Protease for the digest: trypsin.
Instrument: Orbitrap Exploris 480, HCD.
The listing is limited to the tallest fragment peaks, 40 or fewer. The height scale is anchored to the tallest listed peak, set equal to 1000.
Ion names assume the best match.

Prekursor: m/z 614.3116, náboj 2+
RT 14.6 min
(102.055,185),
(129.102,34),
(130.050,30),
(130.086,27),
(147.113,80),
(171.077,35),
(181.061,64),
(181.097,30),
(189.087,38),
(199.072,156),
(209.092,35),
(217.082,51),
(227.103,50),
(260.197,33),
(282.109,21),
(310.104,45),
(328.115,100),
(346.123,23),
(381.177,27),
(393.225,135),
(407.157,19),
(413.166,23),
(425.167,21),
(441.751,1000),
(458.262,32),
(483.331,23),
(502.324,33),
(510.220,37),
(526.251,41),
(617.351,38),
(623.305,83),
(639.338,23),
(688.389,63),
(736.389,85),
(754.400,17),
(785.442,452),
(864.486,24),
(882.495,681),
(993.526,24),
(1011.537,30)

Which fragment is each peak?
147.113: y1 +K, 260.197: y2 +I, 502.324: y4 +EI, 617.351: y5 +D, 688.389: y6 +A, 785.442: y7 +P, 393.225: y7++, 882.495: y8 +P, 441.751: y8++, 1011.537: y9 +E, 217.082: b2 +ES, 346.123: b3 +E, 129.102: y1-H2O, 130.086: y1-NH3, 864.486: y8-H2O, 993.526: y9-H2O, 199.072: b2-H2O, 328.115: b3-H2O, 425.167: b4-H2O, 102.055: a1, 189.087: a2, 209.092: EP-H2O internal, 227.103: EP internal, 381.177: PPAD internal, 413.166: PADE internal, 510.220: PPADE internal, 526.251: PADEI internal, 623.305: PPADEI internal, 639.338: PADEII internal

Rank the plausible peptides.
ESEPPADEIIK
Certainty: 99%